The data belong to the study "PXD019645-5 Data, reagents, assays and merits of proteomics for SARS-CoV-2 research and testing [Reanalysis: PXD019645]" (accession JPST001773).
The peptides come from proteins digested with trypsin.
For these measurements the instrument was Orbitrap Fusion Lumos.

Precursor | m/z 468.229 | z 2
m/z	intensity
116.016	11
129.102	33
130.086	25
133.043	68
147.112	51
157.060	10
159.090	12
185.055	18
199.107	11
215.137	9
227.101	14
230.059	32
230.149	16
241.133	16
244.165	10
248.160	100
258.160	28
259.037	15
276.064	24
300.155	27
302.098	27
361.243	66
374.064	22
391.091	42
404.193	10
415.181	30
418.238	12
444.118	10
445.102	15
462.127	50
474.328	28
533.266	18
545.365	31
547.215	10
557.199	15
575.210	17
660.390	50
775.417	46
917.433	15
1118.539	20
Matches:
1) C(+57.02)DDAIITK (99%)
PTMs: carbamidomethylation on C1
Calculated mass: 934.4430 Da
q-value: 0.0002
Measured neutral mass: 934.443 Da
Stretches of unproven order: none
Assigned peaks: 147.112 -> y1, 248.160 -> y2, 361.243 -> y3, 474.328 -> y4, 545.365 -> y5, 660.390 -> y6, 775.417 -> y7, 276.064 -> b2, 391.091 -> b3, 462.127 -> b4, 575.210 -> b5, 129.102 -> y1-H2O, 130.086 -> y1-NH3, 230.149 -> y2-H2O, 444.118 -> b4-H2O, 557.199 -> b5-H2O, 133.043 -> a1, 547.215 -> a5, 215.137 -> int(IT), 300.155 -> int(DAI), 302.098 -> int(DDA), 415.181 -> int(DDAI)